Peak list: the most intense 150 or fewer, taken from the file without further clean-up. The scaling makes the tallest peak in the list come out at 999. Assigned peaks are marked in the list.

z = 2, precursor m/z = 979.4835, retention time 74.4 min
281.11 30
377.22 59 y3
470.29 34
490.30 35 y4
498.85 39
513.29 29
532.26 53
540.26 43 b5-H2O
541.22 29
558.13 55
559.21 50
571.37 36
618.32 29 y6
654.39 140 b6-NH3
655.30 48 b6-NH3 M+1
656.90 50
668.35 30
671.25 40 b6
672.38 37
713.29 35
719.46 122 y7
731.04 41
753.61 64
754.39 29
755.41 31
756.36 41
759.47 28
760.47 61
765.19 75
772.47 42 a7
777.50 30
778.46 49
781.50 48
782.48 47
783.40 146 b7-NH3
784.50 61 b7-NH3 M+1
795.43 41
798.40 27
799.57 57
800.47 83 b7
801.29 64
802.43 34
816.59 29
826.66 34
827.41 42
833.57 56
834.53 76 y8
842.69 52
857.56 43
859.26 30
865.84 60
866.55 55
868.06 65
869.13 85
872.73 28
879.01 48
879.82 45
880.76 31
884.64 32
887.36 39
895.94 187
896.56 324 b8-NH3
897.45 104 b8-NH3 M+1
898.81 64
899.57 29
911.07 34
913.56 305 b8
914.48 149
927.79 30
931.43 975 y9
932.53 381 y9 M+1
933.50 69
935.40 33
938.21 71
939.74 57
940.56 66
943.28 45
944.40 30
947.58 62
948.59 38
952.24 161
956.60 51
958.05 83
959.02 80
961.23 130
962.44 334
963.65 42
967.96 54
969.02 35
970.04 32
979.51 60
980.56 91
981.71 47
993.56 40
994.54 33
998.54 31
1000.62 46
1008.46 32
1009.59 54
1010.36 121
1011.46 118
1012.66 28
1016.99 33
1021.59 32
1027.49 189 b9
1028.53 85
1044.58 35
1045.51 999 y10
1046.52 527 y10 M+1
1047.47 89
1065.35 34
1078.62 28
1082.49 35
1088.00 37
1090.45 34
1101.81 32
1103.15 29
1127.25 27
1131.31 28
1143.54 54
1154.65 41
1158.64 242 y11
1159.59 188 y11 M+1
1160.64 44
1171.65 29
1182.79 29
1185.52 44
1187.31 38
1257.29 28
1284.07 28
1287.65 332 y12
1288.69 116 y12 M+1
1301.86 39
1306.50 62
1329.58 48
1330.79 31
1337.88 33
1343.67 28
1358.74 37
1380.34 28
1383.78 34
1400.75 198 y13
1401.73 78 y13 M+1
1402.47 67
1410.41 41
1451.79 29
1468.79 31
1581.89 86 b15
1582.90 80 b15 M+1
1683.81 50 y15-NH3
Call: DAANWLEINPDTGAITTR (0.99)
Modified residues: none; Chemical formula: C84H132N24O30; Precursor error: -0.9 ppm; Intensity explained: 50%; Backbone bonds with an ion: 10 of 17; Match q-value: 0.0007; Precursor neutral mass: 1956.952 Da

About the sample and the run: Digestion: trypsin. Acquisition details: instrument LTQ Orbitrap Velos, fragmentation CID. The fragment scans are low resolution (about ±0.5 m/z).